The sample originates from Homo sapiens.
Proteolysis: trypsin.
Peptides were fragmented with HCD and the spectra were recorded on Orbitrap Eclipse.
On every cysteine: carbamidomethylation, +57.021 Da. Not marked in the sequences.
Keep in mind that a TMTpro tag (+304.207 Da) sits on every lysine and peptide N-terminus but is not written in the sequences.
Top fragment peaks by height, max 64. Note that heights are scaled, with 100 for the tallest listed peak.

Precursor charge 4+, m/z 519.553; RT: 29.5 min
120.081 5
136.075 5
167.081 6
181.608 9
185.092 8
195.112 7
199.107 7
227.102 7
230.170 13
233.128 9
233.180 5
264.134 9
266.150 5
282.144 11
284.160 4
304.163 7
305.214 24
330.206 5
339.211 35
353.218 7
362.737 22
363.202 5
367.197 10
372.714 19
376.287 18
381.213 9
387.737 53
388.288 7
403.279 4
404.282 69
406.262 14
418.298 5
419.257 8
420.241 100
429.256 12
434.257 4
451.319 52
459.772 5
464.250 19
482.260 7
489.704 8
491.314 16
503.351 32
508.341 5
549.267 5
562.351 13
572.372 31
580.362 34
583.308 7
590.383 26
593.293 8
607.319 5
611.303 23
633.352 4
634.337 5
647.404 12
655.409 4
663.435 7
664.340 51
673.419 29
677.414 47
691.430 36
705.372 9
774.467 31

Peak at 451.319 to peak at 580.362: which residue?
The gap equals 129.043 and corresponds to glutamate (E), which has a residue mass of 129.043.

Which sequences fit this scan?
1. VVSTPPSVTEPPEK 99%

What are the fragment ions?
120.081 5 unassigned
136.075 5 unassigned
167.081 6 internal PS-H2O
181.608 9 unassigned
185.092 8 internal PS
195.112 7 internal PP
199.107 7 internal TP
227.102 7 internal EP
230.170 13 unassigned
233.128 9 unassigned
233.180 5 unassigned
264.134 9 internal PPS-H2O
266.150 5 internal PSV-H2O
282.144 11 internal PPS
284.160 4 internal PSV
304.163 7 unassigned
305.214 24 intact tag
330.206 5 y3-H2O(2+)
339.211 35 y3(2+)
353.218 7 unassigned
362.737 22 unassigned
363.202 5 unassigned
367.197 10 unassigned
372.714 19 unassigned
376.287 18 a1
381.213 9 internal PPSV
387.737 53 y4(2+)
388.288 7 unassigned
403.279 4 unassigned
404.282 69 b1
406.262 14 unassigned
418.298 5 unassigned
419.257 8 unassigned
420.241 100 unassigned
429.256 12 unassigned
434.257 4 unassigned
451.319 52 y1
459.772 5 unassigned
464.250 19 unassigned
482.260 7 internal PPSVT
489.704 8 unassigned
491.314 16 unassigned
503.351 32 b2
508.341 5 unassigned
549.267 5 unassigned
562.351 13 y2-H2O
572.372 31 b3-H2O
580.362 34 y2
583.308 7 unassigned
590.383 26 b3
593.293 8 unassigned
607.319 5 unassigned
611.303 23 internal PPSVTE
633.352 4 unassigned
634.337 5 unassigned
647.404 12 unassigned
655.409 4 unassigned
663.435 7 a4
664.340 51 unassigned
673.419 29 b4-H2O
677.414 47 y3
691.430 36 b4
705.372 9 unassigned
774.467 31 y4

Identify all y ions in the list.
y1, y2, y3 and y4.

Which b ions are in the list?
b1, b2, b3 and b4.

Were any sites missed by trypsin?
None.